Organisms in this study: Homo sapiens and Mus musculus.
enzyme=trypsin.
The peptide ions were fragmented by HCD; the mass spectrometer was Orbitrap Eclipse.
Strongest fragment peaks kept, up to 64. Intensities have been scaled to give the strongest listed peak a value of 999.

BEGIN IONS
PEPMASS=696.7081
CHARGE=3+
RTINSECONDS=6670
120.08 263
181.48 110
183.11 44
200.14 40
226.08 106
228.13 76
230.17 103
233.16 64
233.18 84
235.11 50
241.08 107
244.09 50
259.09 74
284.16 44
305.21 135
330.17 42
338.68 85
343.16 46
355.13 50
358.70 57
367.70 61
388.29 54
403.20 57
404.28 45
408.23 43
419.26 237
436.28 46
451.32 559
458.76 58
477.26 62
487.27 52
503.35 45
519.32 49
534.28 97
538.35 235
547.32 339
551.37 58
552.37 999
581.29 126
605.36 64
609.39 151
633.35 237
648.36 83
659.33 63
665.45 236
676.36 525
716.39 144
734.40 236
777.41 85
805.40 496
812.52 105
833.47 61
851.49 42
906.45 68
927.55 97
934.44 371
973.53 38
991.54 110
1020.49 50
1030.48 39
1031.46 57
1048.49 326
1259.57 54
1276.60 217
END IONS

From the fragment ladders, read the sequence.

The precursor ion at m/z 696.7081 carries charge 3+, so its neutral mass is 2087.102 Da.

Stepping through the y ions from the C-terminus, beginning from water plus a proton (19.018):
y1 451.32: +432.30 = K(+304.21)
y2 552.37: +101.05 = T
y3 665.45: +113.08 = L/I
y4 812.52: +147.07 = F
y5 927.55: +115.03 = D
MH+ minus the last y ion: 1160.56 = residues not identified by this step

The b ions, taken from the N-terminus, build up from a proton (1.007):
b1 419.26: +418.25 = N with the terminal +304.21
b2 547.32: +128.06 = Q
b3 676.36: +129.04 = E
b4 805.40: +129.04 = E
b5 934.44: +129.04 = E
b6 1048.49: +114.05 = N
b8 1276.60: +228.11 = possibly D + L/I, or E + V, or M + P (order not shown)

Joining the ladders at b 1048.49 and y 927.55: 113.08 = L/I

Calculated mass 2087.103 Da; matched peptide [+304.2071]-NQEEENLDFITK[+304.2071]. The mass differences alone cannot distinguish L from I.

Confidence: confident
Ions assigned:
  451.32 y1
  552.37 y2
  665.45 y3
  812.52 y4
  927.55 y5
  419.26 b1
  547.32 b2
  676.36 b3
  805.40 b4
  934.44 b5
  1048.49 b6
  1276.60 b8
  633.35 y8-H2O(2+)
  659.33 b3-NH3
  1030.48 b6-H2O
  1031.46 b6-NH3
  1259.57 b8-NH3
  519.32 a2
  648.36 a3
  777.41 a4
  906.45 a5
  1020.49 a6
  200.14 NL-CO internal
  226.08 EN-H2O internal
  228.13 NL internal
  241.08 EE-H2O internal
  244.09 EN internal
  259.09 EE internal
  343.16 NLD internal
  120.08 imm(F)
  305.21 intact tag